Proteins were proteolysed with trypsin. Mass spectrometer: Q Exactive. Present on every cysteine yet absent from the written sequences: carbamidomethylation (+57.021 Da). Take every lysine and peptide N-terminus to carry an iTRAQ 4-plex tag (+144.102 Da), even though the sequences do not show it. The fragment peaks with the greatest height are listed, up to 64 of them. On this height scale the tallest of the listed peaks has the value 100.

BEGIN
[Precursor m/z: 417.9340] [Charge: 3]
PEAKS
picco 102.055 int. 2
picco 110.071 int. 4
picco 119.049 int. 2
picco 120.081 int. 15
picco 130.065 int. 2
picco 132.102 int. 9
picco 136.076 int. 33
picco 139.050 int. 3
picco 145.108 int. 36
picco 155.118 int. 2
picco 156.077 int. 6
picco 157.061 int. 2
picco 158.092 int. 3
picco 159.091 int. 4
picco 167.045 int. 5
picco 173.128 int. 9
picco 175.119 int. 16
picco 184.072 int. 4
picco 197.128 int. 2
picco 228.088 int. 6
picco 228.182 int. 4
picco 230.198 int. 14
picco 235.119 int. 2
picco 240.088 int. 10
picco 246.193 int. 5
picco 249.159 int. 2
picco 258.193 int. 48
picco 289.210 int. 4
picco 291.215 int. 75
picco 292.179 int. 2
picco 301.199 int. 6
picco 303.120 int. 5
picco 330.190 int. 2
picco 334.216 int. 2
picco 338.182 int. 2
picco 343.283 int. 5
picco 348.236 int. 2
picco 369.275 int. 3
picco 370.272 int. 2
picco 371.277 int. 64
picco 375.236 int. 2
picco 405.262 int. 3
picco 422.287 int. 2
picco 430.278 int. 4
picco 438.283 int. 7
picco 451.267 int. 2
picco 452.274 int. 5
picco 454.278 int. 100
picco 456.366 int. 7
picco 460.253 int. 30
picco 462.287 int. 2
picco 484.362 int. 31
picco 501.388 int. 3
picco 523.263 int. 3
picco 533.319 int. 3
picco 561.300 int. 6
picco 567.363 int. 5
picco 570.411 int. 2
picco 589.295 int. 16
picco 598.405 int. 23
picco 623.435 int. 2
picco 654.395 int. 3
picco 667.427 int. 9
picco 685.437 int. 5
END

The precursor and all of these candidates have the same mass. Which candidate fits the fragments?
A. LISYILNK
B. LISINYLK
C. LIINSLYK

C - LIINSLYK.

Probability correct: 0.99
Peak annotations: {"454.28": "y(2)", "291.22": "y(1)", "371.28": "b(2)", "258.19": "b(1)", "145.11": "whole tag", "136.08": "Imm-Y", "484.36": "b(3)", "598.41": "b(4)", "230.20": "a(1)", "667.43": "b(5)-H2O", "456.37": "a(3)", "343.28": "a(2)", "685.44": "b(5)", "567.36": "y(3)", "654.40": "y(4)", "570.41": "a(4)"}